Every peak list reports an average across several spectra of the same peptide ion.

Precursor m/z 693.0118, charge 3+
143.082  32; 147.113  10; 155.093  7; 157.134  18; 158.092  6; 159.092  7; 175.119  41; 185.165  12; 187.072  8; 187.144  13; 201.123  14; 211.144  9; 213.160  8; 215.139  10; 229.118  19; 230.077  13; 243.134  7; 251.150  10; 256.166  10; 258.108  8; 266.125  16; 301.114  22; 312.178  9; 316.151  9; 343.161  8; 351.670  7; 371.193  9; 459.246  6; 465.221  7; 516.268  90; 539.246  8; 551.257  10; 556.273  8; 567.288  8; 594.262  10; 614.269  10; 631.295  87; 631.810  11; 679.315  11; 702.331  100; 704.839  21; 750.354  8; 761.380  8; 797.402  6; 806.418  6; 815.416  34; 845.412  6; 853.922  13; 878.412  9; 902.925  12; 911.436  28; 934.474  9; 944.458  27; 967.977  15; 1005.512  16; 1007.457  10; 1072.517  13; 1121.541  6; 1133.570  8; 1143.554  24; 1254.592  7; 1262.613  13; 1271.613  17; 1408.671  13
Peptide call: AAIDNAIHQAQELAN(deam)GFHR
Estimated probability: 0.99
Close rivals: none
Formula: C89H137N29O29 | Explained intensity: 85% | Bond coverage: 16 of 18 | Order not shown by the fragments: N5-A6
Assigned peaks: 143.082 [b2] | 158.092 [y1-NH3] | 175.119 [y1] | 187.072 [int(AN(deam))] | 201.123 [int(ID-CO)] | 215.139 [int(EL-CO)] | 229.118 [int(ID)] | 230.077 [int(DN)] | 243.134 [int(EL)] | 251.150 [int(IH)] | 256.166 [b3] | 258.108 [int(QE)] | 266.125 [int(HQ)] | 301.114 [int(DNA)] | 312.178 [y2] | 316.151 [y5(2+)] | 343.161 [int(IDN)] | 351.670 [y6(2+)] | 371.193 [b4] | 459.246 [y3] | 465.221 [int(HQAQ)] | 516.268 [y4] | 539.246 [b6-NH3] | 556.273 [b6] | 567.288 [b11(2+)] | 614.269 [y5-NH3] | 631.295 [y5] | 631.810 [b12(2+)] | 702.331 [y6] | 704.839 [y12(2+)] | 761.380 [y13(2+)] | 806.418 [b8] | 815.416 [y7] | 845.412 [y15-NH3(2+)] | 853.922 [y15(2+)] | 902.925 [y16-NH3(2+)] | 911.436 [y16(2+)] | 934.474 [b9] | 944.458 [y8] | 967.977 [y17(2+)] | 1005.512 [b10] | 1072.517 [y9] | 1133.570 [b11] | 1143.554 [y10] | 1254.592 [y11-NH3] | 1262.613 [b12] | 1271.613 [y11] | 1408.671 [y12]

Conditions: Source species: Escherichia coli. Peptide fragmentation: HCD.